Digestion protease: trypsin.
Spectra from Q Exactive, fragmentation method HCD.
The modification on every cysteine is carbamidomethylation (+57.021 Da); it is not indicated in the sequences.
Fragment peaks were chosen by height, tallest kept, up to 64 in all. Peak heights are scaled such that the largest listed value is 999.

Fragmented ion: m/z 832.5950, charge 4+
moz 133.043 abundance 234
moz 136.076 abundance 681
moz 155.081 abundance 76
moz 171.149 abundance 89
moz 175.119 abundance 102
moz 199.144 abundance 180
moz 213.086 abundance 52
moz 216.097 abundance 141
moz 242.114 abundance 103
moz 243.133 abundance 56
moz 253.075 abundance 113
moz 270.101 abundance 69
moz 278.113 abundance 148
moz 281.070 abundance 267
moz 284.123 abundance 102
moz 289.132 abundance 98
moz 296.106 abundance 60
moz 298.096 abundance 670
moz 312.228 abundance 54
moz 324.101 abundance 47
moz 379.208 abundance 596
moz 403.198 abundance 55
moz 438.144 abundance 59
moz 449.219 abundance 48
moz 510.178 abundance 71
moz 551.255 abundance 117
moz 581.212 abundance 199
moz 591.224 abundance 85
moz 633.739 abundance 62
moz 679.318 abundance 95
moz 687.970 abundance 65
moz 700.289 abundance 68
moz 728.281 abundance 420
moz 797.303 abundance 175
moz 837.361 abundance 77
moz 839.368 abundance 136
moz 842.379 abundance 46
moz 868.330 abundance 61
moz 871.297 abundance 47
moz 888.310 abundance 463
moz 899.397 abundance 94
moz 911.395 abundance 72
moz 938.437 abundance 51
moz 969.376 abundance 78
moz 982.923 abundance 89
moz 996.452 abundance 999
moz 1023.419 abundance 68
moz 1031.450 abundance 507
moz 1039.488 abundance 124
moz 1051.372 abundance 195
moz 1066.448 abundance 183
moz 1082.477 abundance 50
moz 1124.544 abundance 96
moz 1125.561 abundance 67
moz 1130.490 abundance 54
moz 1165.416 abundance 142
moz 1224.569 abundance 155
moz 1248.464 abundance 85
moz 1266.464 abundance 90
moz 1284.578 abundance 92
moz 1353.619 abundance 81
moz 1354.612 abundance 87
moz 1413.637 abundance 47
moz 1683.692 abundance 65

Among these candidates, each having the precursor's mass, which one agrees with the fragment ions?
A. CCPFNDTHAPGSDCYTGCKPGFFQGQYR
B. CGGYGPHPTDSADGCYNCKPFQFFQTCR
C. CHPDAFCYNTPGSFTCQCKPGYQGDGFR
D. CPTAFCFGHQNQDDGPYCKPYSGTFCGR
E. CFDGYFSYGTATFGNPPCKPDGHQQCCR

C. Totals of matched b and y ions: 1 for A, 2 for B, 22 for C, 2 for D and 1 for E.

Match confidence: 99%
Peak labels: 133.043 -> a1, 136.076 -> Y immonium, 155.081 -> int(PG), 175.119 -> y1, 213.086 -> int(PD), 216.097 -> int(NT), 242.114 -> int(PGS), 270.101 -> a2, 278.113 -> int(YN), 284.123 -> int(PDA), 289.132 -> int(CK), 296.106 -> int(CY-CO), 298.096 -> b2, 324.101 -> int(CY), 379.208 -> y3, 438.144 -> int(CYN), 510.178 -> b4, 551.255 -> y5, 581.212 -> b5, 591.224 -> int(PDAFC), 633.739 -> b10^2+, 679.318 -> y6, 687.970 -> y18^3+, 700.289 -> a6, 728.281 -> b6, 837.361 -> y14^2+, 842.379 -> y7, 888.310 -> b7, 899.397 -> y8, 982.923 -> y17^2+, 996.452 -> y9, 1031.450 -> y18^2+, 1051.372 -> b8, 1124.544 -> y10, 1130.490 -> y20-NH3^2+, 1165.416 -> b9, 1248.464 -> b10-H2O, 1266.464 -> b10, 1284.578 -> y11